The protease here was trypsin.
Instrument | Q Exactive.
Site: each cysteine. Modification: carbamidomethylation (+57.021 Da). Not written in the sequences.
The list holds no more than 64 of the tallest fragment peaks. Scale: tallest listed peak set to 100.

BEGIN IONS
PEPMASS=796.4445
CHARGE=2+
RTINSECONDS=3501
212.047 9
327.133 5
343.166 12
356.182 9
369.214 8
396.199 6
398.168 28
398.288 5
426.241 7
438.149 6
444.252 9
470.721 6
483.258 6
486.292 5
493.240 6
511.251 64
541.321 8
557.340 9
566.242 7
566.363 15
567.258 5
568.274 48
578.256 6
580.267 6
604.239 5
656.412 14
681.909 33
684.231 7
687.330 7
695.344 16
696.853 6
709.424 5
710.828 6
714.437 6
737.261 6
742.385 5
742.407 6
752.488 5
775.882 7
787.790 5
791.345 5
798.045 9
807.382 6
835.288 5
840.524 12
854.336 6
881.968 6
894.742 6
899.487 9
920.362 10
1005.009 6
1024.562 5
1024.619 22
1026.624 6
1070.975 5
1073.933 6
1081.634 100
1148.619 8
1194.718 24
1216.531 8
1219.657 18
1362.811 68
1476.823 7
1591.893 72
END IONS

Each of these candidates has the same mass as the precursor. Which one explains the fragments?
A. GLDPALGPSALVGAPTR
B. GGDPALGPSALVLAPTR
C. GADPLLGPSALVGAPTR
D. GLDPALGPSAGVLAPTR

The answer is B.

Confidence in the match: 0.99
Fragment annotation:
| m/z | ion |
|---|---|
| 1081.634 | y11+ |
| 1362.811 | y14+ |
| 511.251 | b6+ |
| 568.274 | b7+ |
| 681.909 | y14++ |
| 398.168 | b5+ |
| 1194.718 | y12+ |
| 1024.619 | y10+ |
| 1219.657 | b14+ |
| 656.412 | y6+ |
| 840.524 | y8+ |
| 444.252 | y4+ |
| 557.340 | y5+ |
| 1148.619 | b13+ |
| 541.321 | y11++ |
| 369.214 | internal PSAL |
| 426.241 | y4-H2O+ |
| 483.258 | a6+ |
| 493.240 | b6-H2O+ |
| 327.133 | b4+ |